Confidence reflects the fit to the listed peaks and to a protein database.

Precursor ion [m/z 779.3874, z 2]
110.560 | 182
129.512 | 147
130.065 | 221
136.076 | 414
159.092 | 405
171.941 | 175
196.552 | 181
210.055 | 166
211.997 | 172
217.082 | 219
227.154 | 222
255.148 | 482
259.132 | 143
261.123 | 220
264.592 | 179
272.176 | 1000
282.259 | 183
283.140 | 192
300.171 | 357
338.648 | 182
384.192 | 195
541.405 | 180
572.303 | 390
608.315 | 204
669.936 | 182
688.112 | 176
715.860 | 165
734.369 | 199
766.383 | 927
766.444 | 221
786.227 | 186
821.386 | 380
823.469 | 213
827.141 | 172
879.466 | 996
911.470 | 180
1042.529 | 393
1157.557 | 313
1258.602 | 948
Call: WLTDYLGTGQTFR
How sure: 99%
Modifications: none; Formula: C72H104N18O21; Calculated monoisotopic mass: 1556.7623 Da; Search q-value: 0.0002; Organism: Sparus aurata; Order not fixed by the main ion series: W1-L2, G7-T8, G9-R13
Peak labels: 272.176 -> a2, 879.466 -> y8, 1258.602 -> y11, 766.383 -> y7, 136.076 -> imm. Y, 159.092 -> imm. W, 1042.529 -> y9, 300.171 -> b2, 1157.557 -> y10, 217.082 -> internal-TD, 608.315 -> y5

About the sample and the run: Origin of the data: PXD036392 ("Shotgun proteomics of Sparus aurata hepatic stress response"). The sample material stems from Sparus aurata. Protein digestion was performed with trypsin. Spectra from Q Exactive.